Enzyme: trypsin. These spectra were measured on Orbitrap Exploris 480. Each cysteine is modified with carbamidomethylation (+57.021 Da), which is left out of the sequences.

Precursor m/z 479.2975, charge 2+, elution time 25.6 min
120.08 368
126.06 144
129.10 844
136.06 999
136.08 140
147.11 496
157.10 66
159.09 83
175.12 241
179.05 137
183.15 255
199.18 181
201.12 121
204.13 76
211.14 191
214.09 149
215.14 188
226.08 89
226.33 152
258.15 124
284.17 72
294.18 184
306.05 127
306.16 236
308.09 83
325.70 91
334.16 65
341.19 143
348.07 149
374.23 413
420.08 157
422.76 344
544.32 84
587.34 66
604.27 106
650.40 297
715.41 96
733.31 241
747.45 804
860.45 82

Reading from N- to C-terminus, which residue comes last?
Lysine, i.e. K.

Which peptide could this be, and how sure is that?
{"IPPPLVHGK": "99%"}

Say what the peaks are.
129.10,y1-H2O
147.11,y1
183.15,a2
204.13,y2
211.14,b2
325.70,y6++
341.19,y3
374.23,y7++
422.76,y8++
544.32,internal PPLVH
650.40,y6
747.45,y7

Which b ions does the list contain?
b2.